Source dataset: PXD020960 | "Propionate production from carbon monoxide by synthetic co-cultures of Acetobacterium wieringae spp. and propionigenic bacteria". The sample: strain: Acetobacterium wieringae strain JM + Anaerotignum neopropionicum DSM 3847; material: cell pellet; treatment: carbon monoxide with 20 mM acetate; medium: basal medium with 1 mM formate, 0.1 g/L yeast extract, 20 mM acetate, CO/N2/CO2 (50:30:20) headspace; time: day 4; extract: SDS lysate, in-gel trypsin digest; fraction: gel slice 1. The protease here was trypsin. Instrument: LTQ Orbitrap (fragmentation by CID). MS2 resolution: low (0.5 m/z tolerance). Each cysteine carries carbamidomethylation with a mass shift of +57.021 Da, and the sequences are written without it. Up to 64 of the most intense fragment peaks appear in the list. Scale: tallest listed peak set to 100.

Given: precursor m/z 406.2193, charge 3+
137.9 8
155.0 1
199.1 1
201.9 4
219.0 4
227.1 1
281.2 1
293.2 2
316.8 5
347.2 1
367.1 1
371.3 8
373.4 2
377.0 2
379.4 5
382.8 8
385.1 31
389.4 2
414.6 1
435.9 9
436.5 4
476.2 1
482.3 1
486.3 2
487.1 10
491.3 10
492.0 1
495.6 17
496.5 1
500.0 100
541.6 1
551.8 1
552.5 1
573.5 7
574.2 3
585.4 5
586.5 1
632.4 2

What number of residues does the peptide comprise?
Peptide length = 10 residues.

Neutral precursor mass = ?
First m/z − 1.00728, then × 3: 1215.636 Da.

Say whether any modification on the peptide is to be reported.
Yes: oxidation on M2.

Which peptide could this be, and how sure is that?
AM[Oxidation]QERPVTIR
Certainty: 0.99
Other possibilities: none

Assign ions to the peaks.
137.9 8 unknown
155.0 1 unknown
199.1 1 unknown
201.9 4 unknown
219.0 4 b2
227.1 1 unknown
281.2 1 unknown
293.2 2 y5++
316.8 5 b5++
347.2 1 unknown
367.1 1 unknown
371.3 8 unknown
373.4 2 unknown
377.0 2 unknown
379.4 5 unknown
382.8 8 y9+++
385.1 31 unknown
389.4 2 y3
414.6 1 unknown
435.9 9 y7++
436.5 4 unknown
476.2 1 unknown
482.3 1 unknown
486.3 2 unknown
487.1 10 unknown
491.3 10 unknown
492.0 1 unknown
495.6 17 unknown
496.5 1 unknown
500.0 100 y8++
541.6 1 unknown
551.8 1 unknown
552.5 1 unknown
573.5 7 y9++
574.2 3 unknown
585.4 5 y5
586.5 1 y5 isotope
632.4 2 unknown